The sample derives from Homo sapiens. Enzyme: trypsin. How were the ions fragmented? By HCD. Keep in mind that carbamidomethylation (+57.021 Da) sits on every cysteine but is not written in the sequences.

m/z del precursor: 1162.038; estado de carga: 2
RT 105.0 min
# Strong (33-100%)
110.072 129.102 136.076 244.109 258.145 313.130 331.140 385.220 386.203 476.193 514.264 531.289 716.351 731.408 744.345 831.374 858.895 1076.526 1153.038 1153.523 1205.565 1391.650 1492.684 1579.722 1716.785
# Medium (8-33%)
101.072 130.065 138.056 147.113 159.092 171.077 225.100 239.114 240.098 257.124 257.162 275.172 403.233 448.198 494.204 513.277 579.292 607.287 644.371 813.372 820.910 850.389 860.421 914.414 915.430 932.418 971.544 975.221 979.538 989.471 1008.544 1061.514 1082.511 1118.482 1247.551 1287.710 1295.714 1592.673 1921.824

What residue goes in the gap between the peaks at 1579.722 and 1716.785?
A difference of 137.063 is observed; it matches histidine (H), residue mass 137.059.

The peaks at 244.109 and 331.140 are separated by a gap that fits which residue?
A gap of 87.031 fits serine (S), residue mass 87.032.

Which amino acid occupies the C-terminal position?
Residue: lysine (K).

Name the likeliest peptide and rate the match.
GWSYIHSTWESEESLQQQK, 99%

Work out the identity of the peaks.
  101.072 immonium Q
  110.072 immonium H
  129.102 y1-H2O
  136.076 immonium Y
  147.113 y1
  159.092 immonium W
  225.100 HS internal
  244.109 b2
  257.124 QQ internal
  257.162 y2-H2O
  258.145 y2-NH3
  275.172 y2
  313.130 b3-H2O
  331.140 b3
  385.220 y3-H2O
  386.203 y3-NH3
  403.233 y3
  476.193 b4-H2O
  494.204 b4
  513.277 y4-H2O
  514.264 y4-NH3
  531.289 y4
  579.292 a5
  607.287 b5
  644.371 y5
  716.351 a6
  731.408 y6
  744.345 b6
  813.372 b7-H2O
  831.374 b7
  850.389 y14-NH3++
  858.895 y14++
  914.414 b8-H2O
  915.430 y15++
  932.418 b8
  1076.526 y9
  1153.038 precursor-H2O++
  1153.523 precursor-NH3++
  1205.565 y10
  1247.551 b10
  1391.650 y11
  1492.684 y12
  1579.722 y13
  1592.673 b13
  1716.785 y14